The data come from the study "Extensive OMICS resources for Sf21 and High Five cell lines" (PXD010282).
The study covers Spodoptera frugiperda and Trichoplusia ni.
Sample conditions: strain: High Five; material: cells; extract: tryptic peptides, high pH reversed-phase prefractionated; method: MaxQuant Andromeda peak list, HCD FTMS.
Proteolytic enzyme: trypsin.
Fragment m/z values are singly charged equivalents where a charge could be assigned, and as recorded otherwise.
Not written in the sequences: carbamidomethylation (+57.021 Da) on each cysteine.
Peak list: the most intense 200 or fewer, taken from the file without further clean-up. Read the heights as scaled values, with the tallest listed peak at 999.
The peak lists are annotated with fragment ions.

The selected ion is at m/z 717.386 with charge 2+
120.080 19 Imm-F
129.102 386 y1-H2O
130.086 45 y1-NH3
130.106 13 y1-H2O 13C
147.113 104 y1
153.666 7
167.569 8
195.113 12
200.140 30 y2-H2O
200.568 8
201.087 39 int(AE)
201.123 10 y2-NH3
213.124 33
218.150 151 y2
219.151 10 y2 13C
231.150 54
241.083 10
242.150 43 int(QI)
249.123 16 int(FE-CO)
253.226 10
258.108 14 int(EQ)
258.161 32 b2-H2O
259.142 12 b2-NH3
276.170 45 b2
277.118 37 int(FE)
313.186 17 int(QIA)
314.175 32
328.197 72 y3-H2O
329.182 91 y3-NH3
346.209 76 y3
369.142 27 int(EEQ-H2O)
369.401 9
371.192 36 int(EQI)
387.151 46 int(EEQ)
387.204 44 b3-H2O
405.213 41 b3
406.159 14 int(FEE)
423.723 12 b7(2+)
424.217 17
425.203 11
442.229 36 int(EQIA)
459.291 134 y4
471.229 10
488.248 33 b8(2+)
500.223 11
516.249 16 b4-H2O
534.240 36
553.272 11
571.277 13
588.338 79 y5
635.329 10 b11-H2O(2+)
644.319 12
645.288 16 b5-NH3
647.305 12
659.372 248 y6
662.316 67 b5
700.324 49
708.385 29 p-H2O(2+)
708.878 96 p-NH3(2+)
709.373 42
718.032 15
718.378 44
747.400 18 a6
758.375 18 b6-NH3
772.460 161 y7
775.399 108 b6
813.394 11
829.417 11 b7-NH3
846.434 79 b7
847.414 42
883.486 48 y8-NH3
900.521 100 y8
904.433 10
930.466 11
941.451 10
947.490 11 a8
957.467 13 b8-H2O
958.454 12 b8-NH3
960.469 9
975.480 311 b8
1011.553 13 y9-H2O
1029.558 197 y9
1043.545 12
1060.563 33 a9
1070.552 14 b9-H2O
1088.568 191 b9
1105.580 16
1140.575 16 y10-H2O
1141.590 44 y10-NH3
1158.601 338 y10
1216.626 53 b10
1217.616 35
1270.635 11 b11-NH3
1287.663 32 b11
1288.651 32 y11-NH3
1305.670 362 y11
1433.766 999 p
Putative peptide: KFEEQIAELQAK [near certain]
PTMs: none | Explained intensity: 90% | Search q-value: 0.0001 | Order not fixed by the main ion series: none